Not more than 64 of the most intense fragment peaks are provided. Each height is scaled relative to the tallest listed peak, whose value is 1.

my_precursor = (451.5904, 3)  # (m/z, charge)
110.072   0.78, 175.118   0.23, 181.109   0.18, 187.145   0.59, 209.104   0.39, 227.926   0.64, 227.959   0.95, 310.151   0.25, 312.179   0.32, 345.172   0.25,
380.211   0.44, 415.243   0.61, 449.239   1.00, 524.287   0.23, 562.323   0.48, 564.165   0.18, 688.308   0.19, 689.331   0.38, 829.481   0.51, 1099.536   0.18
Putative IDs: {"TLHATPGILHHR": 0.90}
Precursor mass error: +1.5 ppm
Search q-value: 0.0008
Precursor neutral mass: 1351.749 Da
What each peak is:
110.072   0.78 "imm(H)", 175.118   0.23 "y1", 181.109   0.18 "int(HA-CO)", 187.145   0.59 "a2", 209.104   0.39 "int(HA)", 227.926   0.64 "n/a", 227.959   0.95 "n/a", 310.151   0.25 "int(HAT)", 312.179   0.32 "y2", 345.172   0.25 "n/a",
380.211   0.44 "y10+++", 415.243   0.61 "y7++", 449.239   1.00 "y3", 524.287   0.23 "b5", 562.323   0.48 "y4", 564.165   0.18 "n/a", 688.308   0.19 "n/a", 689.331   0.38 "n/a", 829.481   0.51 "y7", 1099.536   0.18 "n/a"

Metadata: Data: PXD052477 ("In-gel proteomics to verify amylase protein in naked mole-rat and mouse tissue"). The study covers Mus musculus and Heterocephalus glaber. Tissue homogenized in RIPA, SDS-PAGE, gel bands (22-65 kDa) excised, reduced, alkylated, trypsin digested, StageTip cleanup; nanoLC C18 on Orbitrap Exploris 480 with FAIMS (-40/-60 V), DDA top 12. Sample conditions: extract: in-gel tryptic digest. The digesting enzyme was trypsin. Run on Orbitrap Exploris 480, fragmented with HCD.